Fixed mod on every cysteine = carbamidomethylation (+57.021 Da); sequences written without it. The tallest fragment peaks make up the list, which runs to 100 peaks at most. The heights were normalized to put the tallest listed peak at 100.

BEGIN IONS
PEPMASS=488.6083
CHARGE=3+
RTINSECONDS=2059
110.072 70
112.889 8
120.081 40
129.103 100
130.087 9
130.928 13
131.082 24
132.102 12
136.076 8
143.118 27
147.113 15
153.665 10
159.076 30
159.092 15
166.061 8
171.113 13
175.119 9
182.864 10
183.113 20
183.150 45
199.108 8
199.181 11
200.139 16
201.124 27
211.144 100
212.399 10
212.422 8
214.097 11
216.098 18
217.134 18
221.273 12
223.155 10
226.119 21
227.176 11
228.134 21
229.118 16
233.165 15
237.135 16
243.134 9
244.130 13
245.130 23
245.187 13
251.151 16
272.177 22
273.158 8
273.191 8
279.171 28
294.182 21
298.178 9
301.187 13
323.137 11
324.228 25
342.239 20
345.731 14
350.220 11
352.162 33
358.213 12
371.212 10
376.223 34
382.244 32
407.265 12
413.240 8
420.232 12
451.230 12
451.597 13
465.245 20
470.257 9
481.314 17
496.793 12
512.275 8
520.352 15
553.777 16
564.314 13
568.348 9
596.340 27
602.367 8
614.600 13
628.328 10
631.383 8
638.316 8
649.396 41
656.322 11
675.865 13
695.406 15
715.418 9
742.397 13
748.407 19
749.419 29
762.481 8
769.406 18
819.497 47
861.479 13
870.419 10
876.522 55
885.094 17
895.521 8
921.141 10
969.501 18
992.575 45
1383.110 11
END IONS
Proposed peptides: {"LDDKPSLVDVHLL": 0.99}
Modified residues: none
Molecular formula: C66H110N16O21
Calculated monoisotopic mass: 1462.8031 Da
Precursor mass error: -0.1 ppm
Bond coverage: 11 of 12
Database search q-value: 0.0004
Organism: Saccharomyces cerevisiae
Neutral mass: 1462.803 Da
Termini: one end was not made by the enzyme
Peak assignments:
mz,ion
110.07,H immonium
132.10,y1
201.12,a2
227.18,y2-H2O
229.12,b2
245.19,y2
382.24,y3
481.31,y4
496.79,y9²⁺
596.34,y5
628.33,a6
638.32,b6-H2O
656.32,b6
675.87,y12²⁺
695.41,y6
769.41,b7
895.52,y8
992.58,y9

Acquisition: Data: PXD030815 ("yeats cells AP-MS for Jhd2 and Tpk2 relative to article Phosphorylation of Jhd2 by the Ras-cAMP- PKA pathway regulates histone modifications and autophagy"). Material from Saccharomyces cerevisiae was analysed. Conditions of this sample: material: affinity-purified protein complexes from cell lysate; medium: YPD rich medium; time: grown to OD600 1.0; extract: anti-FLAG or IgG bead affinity purification, on-bead trypsin digest. Digestion was done with trypsin. Mass spectrometer: Q Exactive HF. Fragmentation method: HCD.